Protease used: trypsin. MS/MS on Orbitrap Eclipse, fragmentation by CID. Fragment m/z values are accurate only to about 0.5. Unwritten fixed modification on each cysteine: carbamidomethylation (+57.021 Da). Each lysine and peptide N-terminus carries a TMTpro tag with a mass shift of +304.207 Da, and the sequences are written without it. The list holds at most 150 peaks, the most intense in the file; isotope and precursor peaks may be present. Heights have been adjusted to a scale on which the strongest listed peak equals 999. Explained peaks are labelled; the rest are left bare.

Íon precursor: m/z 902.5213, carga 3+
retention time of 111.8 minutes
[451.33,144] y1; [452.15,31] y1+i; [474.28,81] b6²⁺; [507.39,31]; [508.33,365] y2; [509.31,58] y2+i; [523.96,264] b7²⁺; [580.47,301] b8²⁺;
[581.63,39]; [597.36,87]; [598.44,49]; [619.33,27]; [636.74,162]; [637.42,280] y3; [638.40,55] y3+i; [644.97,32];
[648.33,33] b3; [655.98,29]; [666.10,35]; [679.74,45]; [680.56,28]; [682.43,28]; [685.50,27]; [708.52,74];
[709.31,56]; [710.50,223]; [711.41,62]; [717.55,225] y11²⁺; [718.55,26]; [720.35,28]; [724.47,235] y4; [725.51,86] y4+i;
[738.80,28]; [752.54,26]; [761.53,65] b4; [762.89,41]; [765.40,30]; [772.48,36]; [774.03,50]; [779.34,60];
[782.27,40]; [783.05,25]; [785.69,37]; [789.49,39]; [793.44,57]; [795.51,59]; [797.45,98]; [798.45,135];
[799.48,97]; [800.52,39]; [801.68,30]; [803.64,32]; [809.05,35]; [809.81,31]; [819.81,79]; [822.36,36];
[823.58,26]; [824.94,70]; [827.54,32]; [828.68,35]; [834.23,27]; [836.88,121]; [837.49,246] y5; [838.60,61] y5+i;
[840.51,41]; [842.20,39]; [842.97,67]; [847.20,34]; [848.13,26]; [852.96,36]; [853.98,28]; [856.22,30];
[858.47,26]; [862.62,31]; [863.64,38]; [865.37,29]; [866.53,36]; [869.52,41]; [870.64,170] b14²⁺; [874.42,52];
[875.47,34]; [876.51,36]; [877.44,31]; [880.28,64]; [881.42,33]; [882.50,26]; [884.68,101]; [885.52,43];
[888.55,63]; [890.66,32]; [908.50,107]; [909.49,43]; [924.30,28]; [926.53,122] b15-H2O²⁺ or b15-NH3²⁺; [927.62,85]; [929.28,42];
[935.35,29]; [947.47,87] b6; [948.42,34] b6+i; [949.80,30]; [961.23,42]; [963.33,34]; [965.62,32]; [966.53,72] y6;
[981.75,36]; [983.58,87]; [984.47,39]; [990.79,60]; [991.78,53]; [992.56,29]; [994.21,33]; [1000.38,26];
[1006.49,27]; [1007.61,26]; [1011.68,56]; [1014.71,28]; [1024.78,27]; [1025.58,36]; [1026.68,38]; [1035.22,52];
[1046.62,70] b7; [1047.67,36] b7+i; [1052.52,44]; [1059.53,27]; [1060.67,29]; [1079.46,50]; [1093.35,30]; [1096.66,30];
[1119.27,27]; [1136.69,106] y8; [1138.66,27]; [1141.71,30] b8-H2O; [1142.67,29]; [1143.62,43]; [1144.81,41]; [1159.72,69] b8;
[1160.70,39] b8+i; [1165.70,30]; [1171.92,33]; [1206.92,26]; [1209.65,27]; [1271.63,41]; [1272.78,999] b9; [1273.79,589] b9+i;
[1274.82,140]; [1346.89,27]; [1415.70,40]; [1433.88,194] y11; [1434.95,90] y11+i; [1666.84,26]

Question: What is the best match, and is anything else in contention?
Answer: DDIIGEVLIPLSGIELSEGK
Certainty: 99%
Alternatives: n/a

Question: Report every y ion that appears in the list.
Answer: y1, y2, y3, y4, y5, y6, y8 and y11.

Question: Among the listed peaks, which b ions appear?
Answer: b3, b4, b6, b7, b8, b9 and b14.